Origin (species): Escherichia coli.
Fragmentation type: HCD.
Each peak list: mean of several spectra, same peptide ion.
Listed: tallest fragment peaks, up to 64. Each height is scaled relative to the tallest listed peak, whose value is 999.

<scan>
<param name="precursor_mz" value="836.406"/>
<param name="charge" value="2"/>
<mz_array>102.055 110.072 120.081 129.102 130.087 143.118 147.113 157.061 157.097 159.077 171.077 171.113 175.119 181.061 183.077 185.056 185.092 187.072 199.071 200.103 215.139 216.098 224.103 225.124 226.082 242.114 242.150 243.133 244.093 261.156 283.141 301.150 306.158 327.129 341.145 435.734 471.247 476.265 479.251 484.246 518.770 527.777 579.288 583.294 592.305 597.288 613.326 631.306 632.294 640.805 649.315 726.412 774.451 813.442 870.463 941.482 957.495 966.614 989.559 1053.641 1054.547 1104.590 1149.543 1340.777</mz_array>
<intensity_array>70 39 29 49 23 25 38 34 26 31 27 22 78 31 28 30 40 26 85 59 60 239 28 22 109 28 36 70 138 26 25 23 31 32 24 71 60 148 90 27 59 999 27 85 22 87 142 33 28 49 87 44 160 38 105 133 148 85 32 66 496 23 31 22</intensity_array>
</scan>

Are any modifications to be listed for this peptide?
Yes, the peptide bears oxidation on M1.

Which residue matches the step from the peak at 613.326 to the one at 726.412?
Gap of 113.086 observed, consistent with residue mass 113.084 for leucine or isoleucine (L/I).

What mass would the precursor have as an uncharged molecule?
The m/z less the proton mass (1.00728), all multiplied by 2, is 1670.797 Da.

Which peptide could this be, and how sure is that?
M[+15.9949]ARNEPSGSLHGLMR
Reliability: confident

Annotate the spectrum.
175.119: y1; 306.158: y2; 476.265: y4; 613.326: y5; 726.412: y6; 813.442: y7; 870.463: y8; 435.734: y8^2; 957.495: y9; 479.251: y9^2; 1054.547: y10; 527.777: y10^2; 649.315: y12^2; 518.770: y10-18^2; 583.294: y11-18^2; 640.805: y12-17^2; 143.118: internal GL-28; 157.097: internal PS-28; 171.113: internal GL; 185.092: internal PS; 216.098: internal NE-28; 224.103: internal PSG-18; 226.082: internal NE-18; 242.114: internal PSG; 244.093: internal NE; 341.145: internal NEP; 579.288: internal PSGSLH; 102.055: E immonium; 110.072: H immonium